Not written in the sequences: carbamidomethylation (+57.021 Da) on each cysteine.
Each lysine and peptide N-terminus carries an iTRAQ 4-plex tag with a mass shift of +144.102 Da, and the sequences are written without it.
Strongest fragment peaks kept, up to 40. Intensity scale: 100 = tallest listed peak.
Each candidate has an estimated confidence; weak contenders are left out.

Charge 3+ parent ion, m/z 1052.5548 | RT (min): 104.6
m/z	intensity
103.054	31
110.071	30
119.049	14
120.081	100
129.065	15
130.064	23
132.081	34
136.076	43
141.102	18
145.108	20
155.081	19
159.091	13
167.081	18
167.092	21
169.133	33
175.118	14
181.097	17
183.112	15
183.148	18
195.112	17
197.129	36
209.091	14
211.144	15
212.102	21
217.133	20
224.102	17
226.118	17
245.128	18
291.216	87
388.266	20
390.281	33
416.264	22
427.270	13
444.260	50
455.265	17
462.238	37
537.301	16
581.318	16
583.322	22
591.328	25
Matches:
  EAVFPFQPGSVAEVCITFDQANLTVK (confidence 60%)
  something else (confidence 40%)
Peak annotations: {"immonium F": 120.081, "cleaved tag": 145.108, "y1": 291.216, "y2": 390.281, "a3": 416.264, "b3": 444.260, "y9-H2O++": 581.318, "b4": 591.328}

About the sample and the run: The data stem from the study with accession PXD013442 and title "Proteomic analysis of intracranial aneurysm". The sample derives from Homo sapiens. Sample conditions: material: brain vessel tissue; groups in itraq mix: control and three intracranial aneurysm subgroups (pooled). Proteins were cut into peptides with trypsin. Fragmentation: HCD; instrument: LTQ Orbitrap.